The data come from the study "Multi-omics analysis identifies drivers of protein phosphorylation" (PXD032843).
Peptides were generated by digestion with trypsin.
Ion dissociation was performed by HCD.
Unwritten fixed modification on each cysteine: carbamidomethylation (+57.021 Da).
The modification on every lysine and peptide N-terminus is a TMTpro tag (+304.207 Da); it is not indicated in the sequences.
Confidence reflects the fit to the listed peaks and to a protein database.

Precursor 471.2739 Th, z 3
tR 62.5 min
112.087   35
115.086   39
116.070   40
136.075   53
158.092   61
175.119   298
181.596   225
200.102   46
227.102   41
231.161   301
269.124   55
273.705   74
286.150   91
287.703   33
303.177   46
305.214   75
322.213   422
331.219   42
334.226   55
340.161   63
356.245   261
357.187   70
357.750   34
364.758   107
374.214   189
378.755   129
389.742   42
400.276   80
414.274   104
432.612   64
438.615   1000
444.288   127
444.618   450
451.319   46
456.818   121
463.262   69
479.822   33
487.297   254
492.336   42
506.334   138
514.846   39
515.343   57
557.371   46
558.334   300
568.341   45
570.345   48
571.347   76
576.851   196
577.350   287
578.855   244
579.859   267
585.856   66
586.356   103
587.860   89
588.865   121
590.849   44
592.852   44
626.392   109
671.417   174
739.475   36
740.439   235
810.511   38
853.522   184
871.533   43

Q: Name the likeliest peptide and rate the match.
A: RLS(ph)LALAQR, probability 99%

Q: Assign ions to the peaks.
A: 438.615 -> precursor-H3PO4^3+; 322.213 -> b3-H3PO4^2+; 231.161 -> b1^2+; 558.334 -> y5; 175.119 -> y1; 487.297 -> y4; 740.439 -> y7-H3PO4; 374.214 -> y3; 853.522 -> y8-H3PO4; 671.417 -> y6; 506.334 -> b7-H3PO4^2+; 378.755 -> b4-H3PO4^2+; 414.274 -> b5-H3PO4^2+; 286.150 -> y2-NH3; 305.214 -> tag ion; 357.187 -> y3-NH3; 463.262 -> b5^2+; 158.092 -> y1-NH3; 303.177 -> y2; 557.371 -> b2-NH3; 200.102 -> int AQ; 112.087 -> imm. R-NH3; 287.703 -> b2^2+

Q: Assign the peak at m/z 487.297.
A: m/z 487.297 represents y4, namely the last 4 residues (LAQR), charge 1+.